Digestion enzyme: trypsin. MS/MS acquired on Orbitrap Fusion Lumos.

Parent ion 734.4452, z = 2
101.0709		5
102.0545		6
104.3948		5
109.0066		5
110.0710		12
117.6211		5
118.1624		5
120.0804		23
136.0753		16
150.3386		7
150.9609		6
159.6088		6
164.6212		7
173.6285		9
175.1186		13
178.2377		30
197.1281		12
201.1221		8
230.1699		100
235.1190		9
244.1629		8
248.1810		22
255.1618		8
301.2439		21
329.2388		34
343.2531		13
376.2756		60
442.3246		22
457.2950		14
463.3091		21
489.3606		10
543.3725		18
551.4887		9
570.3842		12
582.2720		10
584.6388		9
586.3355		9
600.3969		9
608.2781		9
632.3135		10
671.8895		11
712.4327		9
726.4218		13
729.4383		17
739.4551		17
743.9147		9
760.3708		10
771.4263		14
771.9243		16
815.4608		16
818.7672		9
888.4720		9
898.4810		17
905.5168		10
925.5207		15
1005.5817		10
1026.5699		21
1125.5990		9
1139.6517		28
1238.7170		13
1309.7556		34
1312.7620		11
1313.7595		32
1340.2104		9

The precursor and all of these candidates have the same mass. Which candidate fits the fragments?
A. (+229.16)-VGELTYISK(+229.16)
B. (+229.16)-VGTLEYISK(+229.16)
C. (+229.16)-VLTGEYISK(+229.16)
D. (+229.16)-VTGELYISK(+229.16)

Answer: C, (+229.16)-VLTGEYISK(+229.16). Matched b and y ions: 7 for A, 8 for B, 12 for C and 7 for D.

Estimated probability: 99%
Matched peaks: y1 376.2756 | y2 463.3091 | y4 739.4551 | y6 925.5207 | y7 1026.5699 | y8 1139.6517 | b1 329.2388 | b2 442.3246 | b3 543.3725 | b4 600.3969 | b5 729.4383 | b7 1005.5817 | a1 301.2439 | imm E 102.0545 | imm Y 136.0753 | tag ion 230.1699